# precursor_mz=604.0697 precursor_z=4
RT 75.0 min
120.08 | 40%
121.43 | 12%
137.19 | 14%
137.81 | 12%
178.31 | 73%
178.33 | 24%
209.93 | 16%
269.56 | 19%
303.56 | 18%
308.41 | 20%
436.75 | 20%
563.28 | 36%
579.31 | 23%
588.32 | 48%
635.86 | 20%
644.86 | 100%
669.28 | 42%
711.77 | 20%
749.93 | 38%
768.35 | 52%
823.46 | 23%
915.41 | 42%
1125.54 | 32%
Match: GRPKPPAWTPSIPLFVC(nem)EHR [0.90]
Formula: C112H169N31O27S; Mass error: -1.2 ppm; Explained intensity: 69%; Measured neutral mass: 2412.250 Da
Assigned peaks: F immonium = 120.08; b8-H2O++ = 436.75; y8++ = 563.28; b11-H2O++ = 579.31; b11++ = 588.32; b12-H2O++ = 635.86; b12++ = 644.86; y4 = 669.28; b14++ = 749.93; y5 = 768.35; b15++ = 823.46; y6 = 915.41; y8 = 1125.54

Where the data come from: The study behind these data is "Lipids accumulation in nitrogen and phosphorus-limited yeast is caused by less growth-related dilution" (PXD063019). Species in the dataset: Yarrowia lipolytica and Rhodotorula toruloides. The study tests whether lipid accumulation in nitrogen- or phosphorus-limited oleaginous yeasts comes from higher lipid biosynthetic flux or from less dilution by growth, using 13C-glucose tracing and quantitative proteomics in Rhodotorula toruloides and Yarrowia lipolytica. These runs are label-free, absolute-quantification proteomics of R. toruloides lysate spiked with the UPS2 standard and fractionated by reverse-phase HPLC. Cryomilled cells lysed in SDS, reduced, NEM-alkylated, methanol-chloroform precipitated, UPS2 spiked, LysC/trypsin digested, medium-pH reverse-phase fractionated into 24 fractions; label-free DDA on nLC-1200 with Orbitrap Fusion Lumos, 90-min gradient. The sample: strain: IFO0880; material: cells; method: label-free data-dependent acquisition, Orbitrap Fusion Lumos. Protease for the digest: trypsin. The experiment used HCD for fragmentation.